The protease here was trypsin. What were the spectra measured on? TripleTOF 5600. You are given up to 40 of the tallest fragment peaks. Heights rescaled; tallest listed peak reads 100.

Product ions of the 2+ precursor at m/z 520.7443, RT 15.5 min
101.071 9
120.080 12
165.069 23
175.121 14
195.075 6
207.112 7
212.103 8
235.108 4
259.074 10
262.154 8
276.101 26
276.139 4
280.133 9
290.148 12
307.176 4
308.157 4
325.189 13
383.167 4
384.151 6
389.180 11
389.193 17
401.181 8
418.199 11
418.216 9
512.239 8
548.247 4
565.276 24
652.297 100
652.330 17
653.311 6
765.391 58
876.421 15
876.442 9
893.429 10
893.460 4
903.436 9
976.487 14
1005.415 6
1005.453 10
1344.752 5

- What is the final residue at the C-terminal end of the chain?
  R = arginine.

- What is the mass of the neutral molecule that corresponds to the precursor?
  1039.474 Da, found by subtracting 1.00728 from the m/z and multiplying the difference by 2.

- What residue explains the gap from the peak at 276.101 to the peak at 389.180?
  Here the gap is 113.079, a match for leucine or isoleucine (L/I) with its residue mass of 113.084.

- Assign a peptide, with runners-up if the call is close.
  M(+15.99)QLSFQDR (prob. 0.99)

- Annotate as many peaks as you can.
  {"101.07": "immonium Q", "120.08": "immonium F", "175.12": "y_1", "207.11": "internal-SF-CO", "212.10": "b_2-CH4SO", "235.11": "internal-SF", "259.07": "b_2-NH3", "276.10": "b_2", "276.14": "internal-FQ", "290.15": "y_2", "325.19": "b_3-CH4SO", "389.18": "b_3", "401.18": "y_3-NH3", "418.20": "y_3", "512.24": "precursor-NH3++", "548.25": "y_4-NH3", "565.28": "y_4", "652.30": "y_5", "653.31": "y_5 13C", "765.39": "y_6", "876.42": "y_7-NH3", "893.46": "y_7"}

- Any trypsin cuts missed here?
  No.

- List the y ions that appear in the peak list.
  y1, y2, y3, y4, y5, y6 and y7.